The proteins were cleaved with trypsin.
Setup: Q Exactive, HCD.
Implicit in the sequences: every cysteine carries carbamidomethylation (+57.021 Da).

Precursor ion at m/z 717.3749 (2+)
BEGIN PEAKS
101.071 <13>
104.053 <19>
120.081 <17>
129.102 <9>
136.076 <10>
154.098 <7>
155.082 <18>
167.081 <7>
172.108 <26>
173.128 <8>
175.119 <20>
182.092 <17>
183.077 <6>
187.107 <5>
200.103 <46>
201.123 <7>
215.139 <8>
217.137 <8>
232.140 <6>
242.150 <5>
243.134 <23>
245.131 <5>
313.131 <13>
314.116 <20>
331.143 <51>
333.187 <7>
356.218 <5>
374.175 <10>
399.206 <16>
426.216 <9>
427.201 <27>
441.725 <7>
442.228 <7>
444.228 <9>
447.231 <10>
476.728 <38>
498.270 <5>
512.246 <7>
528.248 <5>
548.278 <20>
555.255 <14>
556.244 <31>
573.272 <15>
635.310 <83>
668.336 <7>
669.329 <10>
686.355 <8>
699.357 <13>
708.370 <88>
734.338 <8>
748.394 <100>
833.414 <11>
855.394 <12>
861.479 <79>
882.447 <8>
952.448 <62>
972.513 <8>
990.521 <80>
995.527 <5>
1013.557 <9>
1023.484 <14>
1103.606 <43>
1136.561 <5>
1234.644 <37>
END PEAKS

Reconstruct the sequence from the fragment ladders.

Precursor record: m/z 717.3749 | charge 2+ | neutral mass 1432.735 Da.

Beginning at water plus a proton (19.018), read the y ions from the C-terminus:
y1 175.119: +156.101 = R
y2 232.140: +57.021 = G
y3 333.187: +101.047 = T
y4 447.231: +114.044 = N
y5 548.278: +101.047 = T
y6 635.310: +87.032 = S
y7 748.394: +113.084 = L/I
y8 861.479: +113.085 = L/I
y9 990.521: +129.042 = E
y10 1103.606: +113.085 = L/I
y11 1234.644: +131.038 = M
The gap from the last y ion to the whole peptide (MH+) is 199.10, which corresponds to maybe A + Q; order not shown

b ladder as read from the N-terminus, with a proton (1.007) as the base:
b2 200.103: +199.096 = maybe A + Q; order not shown
b3 331.143: +131.040 = M
b4 444.228: +113.085 = L/I
b5 573.272: +129.044 = E
b6 686.355: +113.083 = L/I

Together the steps give (199.096 Da)MLELLSTNTGR, with each open stretch written as its mass. I and L are not distinguished.

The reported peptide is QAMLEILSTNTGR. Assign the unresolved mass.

199.096 = QA (calculated 199.096)
Calculated mass 1432.734 Da; observed 1432.735 Da.

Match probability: 0.99
Peaks accounted for:
y7: 748.394
parent-H2O++: 708.370
y6: 635.310
y9: 990.521
y8: 861.479
b3: 331.143
b2: 200.103
y10: 1103.606
y11: 1234.644
b5-NH3: 556.244
b4-NH3: 427.201
a2: 172.108
internal LE: 243.134
b3-NH3: 314.116
y1: 175.119
y5: 548.278
imm. M: 104.053
b2-H2O: 182.092
b5: 573.272
b5-H2O: 555.255
b3-H2O: 313.131
a1: 101.071
internal MLE: 374.175
y4: 447.231
b6-NH3: 669.329
b4: 444.228
b4-H2O: 426.216
internal LE-CO: 215.139
b6: 686.355
y9-H2O: 972.513
internal ML-CO: 217.137
internal LS-CO: 173.128
internal LS: 201.123
y3: 333.187
y2: 232.140
b2-NH3: 183.077
internal LEI: 356.218
internal ML: 245.131